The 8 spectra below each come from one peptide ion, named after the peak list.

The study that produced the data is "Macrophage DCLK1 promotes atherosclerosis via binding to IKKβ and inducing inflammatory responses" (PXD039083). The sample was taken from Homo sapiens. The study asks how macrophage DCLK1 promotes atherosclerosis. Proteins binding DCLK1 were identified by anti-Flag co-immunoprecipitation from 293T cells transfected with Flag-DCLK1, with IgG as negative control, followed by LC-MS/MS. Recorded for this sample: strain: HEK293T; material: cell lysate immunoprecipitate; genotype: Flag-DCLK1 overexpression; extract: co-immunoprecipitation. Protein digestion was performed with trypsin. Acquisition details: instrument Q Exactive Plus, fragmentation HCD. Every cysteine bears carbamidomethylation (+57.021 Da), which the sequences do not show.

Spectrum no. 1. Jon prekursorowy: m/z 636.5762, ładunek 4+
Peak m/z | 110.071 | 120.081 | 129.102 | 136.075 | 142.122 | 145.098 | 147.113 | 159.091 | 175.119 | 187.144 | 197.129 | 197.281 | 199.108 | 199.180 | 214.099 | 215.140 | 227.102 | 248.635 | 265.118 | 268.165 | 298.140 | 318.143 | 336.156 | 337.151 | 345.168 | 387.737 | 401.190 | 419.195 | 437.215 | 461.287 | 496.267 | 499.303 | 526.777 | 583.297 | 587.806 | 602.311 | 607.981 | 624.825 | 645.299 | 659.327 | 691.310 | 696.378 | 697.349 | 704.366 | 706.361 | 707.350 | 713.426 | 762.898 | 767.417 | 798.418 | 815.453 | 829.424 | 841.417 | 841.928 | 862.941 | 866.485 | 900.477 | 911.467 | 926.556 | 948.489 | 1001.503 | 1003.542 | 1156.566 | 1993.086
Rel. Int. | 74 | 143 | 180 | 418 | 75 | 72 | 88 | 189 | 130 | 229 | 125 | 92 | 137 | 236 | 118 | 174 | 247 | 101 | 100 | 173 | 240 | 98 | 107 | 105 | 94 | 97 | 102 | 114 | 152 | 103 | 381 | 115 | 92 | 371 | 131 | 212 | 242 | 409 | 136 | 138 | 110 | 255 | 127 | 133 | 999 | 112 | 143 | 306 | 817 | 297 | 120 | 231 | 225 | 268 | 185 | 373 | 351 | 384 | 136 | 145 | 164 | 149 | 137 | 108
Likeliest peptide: LTAYTATPEAIYGTSHVAISPSHR
Probability: 99%
Could also be: none
Molecular formula: C113H175N31O36
Residues whose order the peaks leave open: L1-T2, A3-T7, G13-S15, P21-H23
Marked peaks: immonium H 110.07 | immonium Y 136.08 | y1 175.12 | a2 187.14 | b2-18 197.13 | internal TP 199.11 | b2 215.14 | internal PE 227.10 | y4^2 248.64 | internal YT 265.12 | b3-18 268.17 | internal PEA 298.14 | internal TAY-18 318.14 | internal TAY 336.16 | y4 496.27 | y5 583.30 | y11-17^2 587.81 | y17^3 607.98 | y12^2 624.83 | y6 696.38 | y13-18^2 697.35 | b7-18 704.37 | y13^2 706.36 | y14^2 762.90 | y7 767.42 | y15^2 798.42 | y16^2 862.94 | y8 866.49 | y17^2 911.47 | b10-18 1001.50 | y9 1003.54 | y22-17^2 1156.57

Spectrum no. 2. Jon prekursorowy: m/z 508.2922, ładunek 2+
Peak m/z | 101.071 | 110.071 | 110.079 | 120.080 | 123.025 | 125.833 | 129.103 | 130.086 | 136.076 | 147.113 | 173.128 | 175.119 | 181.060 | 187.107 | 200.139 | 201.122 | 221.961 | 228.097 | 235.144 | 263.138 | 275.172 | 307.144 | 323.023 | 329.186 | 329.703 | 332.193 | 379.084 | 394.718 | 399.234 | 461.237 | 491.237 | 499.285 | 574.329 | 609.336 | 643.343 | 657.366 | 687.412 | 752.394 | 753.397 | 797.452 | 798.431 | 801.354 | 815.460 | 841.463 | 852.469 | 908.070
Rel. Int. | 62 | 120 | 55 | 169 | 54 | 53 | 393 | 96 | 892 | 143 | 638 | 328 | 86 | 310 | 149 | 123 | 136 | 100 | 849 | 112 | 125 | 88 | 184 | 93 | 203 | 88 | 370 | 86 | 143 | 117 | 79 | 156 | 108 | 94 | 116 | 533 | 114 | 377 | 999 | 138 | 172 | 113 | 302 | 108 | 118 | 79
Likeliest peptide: TVQILEGQK
Probability: 99%
Could also be: none
Molecular formula: C44H78N12O15
Residues whose order the peaks leave open: T1-V2
Marked peaks: immonium Q 101.07 | y1-18 129.10 | y1-17 130.09 | y1 147.11 | a2 173.13 | b2 201.12 | y2 275.17 | b3 329.19 | y3 332.19 | y7-18^2 399.23 | y4 461.24 | precursor-18^2 499.29 | y5 574.33 | y6 687.41 | y7-18 797.45 | y7-17 798.43 | y7 815.46

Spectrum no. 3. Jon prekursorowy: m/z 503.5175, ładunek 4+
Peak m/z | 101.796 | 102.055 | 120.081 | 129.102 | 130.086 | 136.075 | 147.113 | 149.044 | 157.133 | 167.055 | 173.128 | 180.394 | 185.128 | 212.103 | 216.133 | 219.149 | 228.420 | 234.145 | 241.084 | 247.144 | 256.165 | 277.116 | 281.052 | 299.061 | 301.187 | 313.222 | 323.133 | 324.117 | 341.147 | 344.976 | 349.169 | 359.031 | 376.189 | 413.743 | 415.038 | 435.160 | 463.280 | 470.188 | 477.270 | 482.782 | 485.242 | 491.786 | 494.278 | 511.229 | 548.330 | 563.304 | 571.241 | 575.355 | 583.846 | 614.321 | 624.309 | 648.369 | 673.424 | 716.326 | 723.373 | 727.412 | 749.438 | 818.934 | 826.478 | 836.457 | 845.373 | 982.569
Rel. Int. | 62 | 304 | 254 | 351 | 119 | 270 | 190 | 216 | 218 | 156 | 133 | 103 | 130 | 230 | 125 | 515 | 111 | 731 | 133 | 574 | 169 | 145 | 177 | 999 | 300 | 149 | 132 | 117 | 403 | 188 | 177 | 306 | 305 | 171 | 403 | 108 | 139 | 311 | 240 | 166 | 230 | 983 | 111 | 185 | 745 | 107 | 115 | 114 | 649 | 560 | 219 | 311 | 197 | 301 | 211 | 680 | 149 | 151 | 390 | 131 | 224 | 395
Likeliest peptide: VFEPNEEALGVVLHKDSK
Probability: 99%
Could also be: none
Molecular formula: C90H143N23O29
Residues whose order the peaks leave open: V1-F2, P4-E6
Marked peaks: immonium E 102.06 | immonium F 120.08 | y1-18 129.10 | y1-17 130.09 | y1 147.11 | internal AL-28 157.13 | internal AL 185.13 | internal PN 212.10 | y2-18 216.13 | a2 219.15 | y2 234.15 | b2 247.14 | internal GVV 256.17 | internal FE 277.12 | internal EPN-18 323.13 | internal EPN 341.15 | y3 349.17 | b3 376.19 | y7^2 413.74 | y8^2 463.28 | internal EPNE 470.19 | y4 477.27 | y9-18^2 482.78 | y9^2 491.79 | y10^2 548.33 | y11^2 583.85 | y5 614.32 | y12^2 648.37 | b6 716.33 | y6 727.41 | y7 826.48 | b7 845.37 | y9 982.57

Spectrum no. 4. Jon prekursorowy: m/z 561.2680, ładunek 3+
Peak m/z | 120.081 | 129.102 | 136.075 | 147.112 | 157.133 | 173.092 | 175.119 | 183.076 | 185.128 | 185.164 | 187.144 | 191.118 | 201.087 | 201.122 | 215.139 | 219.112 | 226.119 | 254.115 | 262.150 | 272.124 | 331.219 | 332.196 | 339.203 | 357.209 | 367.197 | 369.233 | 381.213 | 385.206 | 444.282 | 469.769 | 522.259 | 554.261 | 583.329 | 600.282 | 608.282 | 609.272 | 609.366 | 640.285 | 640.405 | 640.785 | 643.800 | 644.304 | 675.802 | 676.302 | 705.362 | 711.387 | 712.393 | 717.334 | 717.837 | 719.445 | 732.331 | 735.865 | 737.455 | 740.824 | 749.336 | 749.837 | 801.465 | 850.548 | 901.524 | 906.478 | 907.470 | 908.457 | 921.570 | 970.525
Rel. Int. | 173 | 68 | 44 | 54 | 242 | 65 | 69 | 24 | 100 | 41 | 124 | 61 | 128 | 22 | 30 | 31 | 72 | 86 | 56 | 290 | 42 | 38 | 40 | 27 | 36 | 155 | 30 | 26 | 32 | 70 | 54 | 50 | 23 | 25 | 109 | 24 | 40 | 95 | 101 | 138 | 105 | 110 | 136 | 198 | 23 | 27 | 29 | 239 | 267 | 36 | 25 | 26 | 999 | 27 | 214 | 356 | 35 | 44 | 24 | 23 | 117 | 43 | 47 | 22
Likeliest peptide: ALFAGDIEEM(+15.99)EERR
Probability: 90%
Could also be: none
Molecular formula: C70H112N20O26S
Residues whose order the peaks leave open: A1-L2, G5-D6, I7-E12
Marked peaks: immonium F 120.08 | a2 157.13 | y1 175.12 | b2 185.13 | y2 331.22 | b3 332.20 | y8-64^2 522.26 | y8^2 554.26 | y10-64^2 608.28 | y10^2 640.29 | y10^2 iso1 640.79 | y11-64^2 643.80 | y11-64^2 iso1 644.30 | y11^2 675.80 | y11^2 iso1 676.30 | y12-64^2 717.33 | y12-64^2 iso1 717.84 | y12-17^2 740.82 | y12^2 749.34 | y12^2 iso1 749.84

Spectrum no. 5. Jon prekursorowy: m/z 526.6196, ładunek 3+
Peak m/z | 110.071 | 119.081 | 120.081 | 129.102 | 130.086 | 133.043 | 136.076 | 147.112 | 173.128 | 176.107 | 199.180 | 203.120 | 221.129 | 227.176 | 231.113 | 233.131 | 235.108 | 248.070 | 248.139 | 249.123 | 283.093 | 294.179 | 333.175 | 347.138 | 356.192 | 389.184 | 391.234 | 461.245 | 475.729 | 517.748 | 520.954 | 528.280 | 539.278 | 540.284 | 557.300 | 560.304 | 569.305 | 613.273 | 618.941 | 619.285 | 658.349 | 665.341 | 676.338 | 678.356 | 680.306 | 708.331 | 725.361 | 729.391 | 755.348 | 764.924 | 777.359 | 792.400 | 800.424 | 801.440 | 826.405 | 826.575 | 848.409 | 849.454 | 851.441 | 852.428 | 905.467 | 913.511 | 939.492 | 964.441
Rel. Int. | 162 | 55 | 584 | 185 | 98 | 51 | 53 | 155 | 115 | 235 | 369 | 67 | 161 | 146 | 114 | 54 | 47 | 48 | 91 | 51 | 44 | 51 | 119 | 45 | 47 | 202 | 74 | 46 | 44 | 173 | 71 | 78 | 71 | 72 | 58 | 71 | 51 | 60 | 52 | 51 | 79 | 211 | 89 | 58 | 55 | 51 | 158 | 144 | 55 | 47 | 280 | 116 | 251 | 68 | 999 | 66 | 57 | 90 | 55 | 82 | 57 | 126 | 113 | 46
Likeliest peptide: IRSEATAAIHSFFK
Probability: 99%
Could also be: none
Molecular formula: C72H112N20O20
Residues whose order the peaks leave open: I1-A5
Marked peaks: immonium H 110.07 | immonium F 120.08 | y1-18 129.10 | y1-17 130.09 | y1 147.11 | y3^2 221.13 | y2 294.18 | y5^2 333.18 | b7-18^2 356.19 | precursor-17^3 520.95 | y4 528.28 | b5-17 540.28 | b5 557.30 | b11-18^2 560.30 | b11^2 569.31 | b6 658.35 | y5 665.34 | b7 729.39 | b8 800.42 | y7 849.45 | b9 913.51

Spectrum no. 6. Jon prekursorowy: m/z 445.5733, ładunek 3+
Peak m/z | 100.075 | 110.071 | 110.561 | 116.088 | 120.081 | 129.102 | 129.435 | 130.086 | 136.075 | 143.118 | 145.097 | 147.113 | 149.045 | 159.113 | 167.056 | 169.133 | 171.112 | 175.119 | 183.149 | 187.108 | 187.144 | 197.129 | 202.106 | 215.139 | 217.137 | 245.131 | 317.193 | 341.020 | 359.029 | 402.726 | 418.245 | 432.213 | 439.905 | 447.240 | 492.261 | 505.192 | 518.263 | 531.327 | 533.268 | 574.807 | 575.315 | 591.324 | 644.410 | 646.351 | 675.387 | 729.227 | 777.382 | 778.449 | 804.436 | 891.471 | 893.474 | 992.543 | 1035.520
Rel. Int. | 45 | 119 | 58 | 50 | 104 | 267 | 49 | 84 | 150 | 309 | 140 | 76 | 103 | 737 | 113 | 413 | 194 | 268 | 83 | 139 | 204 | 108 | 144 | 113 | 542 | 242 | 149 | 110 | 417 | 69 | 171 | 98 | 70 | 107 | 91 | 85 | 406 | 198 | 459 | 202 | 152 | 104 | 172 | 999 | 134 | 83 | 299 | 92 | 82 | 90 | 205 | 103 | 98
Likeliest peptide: SVIGSSCLIKDR
Probability: 99%
Could also be: none
Molecular formula: C55H99N17O19S
Residues whose order the peaks leave open: S1-V2, G4-S5, K10-D11
Marked peaks: a2 159.11 | y1 175.12 | b2 187.11 | y6^2 402.73 | y3 418.25 | precursor-17^3 439.91 | y9^2 518.26 | y4 531.33 | y10^2 574.81 | y5 644.41 | y6 804.44 | y7 891.47 | y9 1035.52

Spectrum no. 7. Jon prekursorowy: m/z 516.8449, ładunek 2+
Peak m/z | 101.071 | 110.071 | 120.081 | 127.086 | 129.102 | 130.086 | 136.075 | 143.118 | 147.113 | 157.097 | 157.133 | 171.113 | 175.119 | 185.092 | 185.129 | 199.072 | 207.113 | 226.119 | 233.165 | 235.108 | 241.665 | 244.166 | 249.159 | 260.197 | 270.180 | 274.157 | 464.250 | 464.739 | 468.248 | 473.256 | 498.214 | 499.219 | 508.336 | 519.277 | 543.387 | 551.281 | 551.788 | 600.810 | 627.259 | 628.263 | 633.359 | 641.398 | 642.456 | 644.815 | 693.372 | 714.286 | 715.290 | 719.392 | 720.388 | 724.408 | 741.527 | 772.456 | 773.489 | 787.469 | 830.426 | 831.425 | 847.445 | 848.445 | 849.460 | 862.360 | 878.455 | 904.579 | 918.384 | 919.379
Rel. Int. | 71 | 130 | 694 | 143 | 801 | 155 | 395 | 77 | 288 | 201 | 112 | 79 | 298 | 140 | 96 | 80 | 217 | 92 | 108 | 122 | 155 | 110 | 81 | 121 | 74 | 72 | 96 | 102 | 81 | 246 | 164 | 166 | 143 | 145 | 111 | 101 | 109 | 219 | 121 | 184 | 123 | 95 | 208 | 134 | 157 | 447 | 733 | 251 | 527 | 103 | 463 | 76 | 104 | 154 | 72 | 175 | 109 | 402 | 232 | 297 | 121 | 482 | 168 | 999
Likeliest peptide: KYVVGLIIK
Probability: 99%
Could also be: none
Molecular formula: C51H89N11O11
Residues whose order the peaks leave open: G5-I7
Marked peaks: y1-18 129.10 | y1-17 130.09 | immonium Y 136.08 | y1 147.11 | y2 260.20 | b2-18 274.16 | precursor-17^2 508.34 | y5 543.39 | y6 642.46 | y7 741.53 | b7 773.49 | y8 904.58

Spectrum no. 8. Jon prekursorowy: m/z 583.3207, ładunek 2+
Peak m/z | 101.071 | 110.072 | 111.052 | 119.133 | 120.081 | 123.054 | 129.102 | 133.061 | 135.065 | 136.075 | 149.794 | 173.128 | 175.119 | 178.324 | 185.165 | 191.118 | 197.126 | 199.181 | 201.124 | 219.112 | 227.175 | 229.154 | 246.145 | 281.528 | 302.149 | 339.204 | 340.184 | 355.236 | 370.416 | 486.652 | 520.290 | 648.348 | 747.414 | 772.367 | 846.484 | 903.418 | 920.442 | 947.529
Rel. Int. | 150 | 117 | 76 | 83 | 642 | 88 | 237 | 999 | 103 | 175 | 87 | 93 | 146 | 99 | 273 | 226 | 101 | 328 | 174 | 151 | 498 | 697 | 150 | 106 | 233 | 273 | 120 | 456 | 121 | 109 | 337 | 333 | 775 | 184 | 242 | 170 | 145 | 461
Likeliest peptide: AFTVVQPTFR
Probability: 99%
Could also be: none
Molecular formula: C55H84N14O14
Residues whose order the peaks leave open: A1-F2, P7-F9
Marked peaks: immonium Q 101.07 | immonium F 120.08 | y1 175.12 | a2 191.12 | b2 219.11 | b3-18 302.15 | y4 520.29 | y5 648.35 | y6 747.41 | y7 846.48 | y8 947.53